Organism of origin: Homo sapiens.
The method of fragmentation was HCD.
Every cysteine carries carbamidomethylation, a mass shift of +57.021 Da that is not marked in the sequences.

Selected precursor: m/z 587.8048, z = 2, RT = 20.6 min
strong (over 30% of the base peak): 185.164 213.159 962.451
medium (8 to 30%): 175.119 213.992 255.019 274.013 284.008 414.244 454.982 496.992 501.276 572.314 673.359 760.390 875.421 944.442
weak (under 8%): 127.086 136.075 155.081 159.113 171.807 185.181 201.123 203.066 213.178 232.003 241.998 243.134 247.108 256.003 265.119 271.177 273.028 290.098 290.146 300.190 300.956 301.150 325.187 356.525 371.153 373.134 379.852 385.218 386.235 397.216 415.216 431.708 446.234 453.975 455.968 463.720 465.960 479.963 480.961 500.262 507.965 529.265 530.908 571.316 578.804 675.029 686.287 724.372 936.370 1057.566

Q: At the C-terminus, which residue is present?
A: The residue is arginine (R).

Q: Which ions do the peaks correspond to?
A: 175.119 y1 | 185.164 a2 | 201.123 internal-LS | 203.066 internal-SD | 213.159 b2 | 290.098 internal-SDS | 300.190 b3 | 397.216 y4-17 | 414.244 y4 | 415.216 b4 | 501.276 y5 | 529.265 y11-18^2 | 572.314 y6 | 578.804 p-18^2 | 673.359 y7 | 760.390 y8 | 875.421 y9 | 944.442 y10-18 | 962.451 y10

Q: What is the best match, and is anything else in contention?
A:
1. VLSDSTASPAAR 99%

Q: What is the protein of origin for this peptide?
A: Interferon-related developmental regulator 2 (IFRD2, Q12894), residues 169 to 180.

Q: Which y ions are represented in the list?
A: y1, y4, y5, y6, y7, y8, y9 and y10.

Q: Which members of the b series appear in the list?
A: b2, b3 and b4.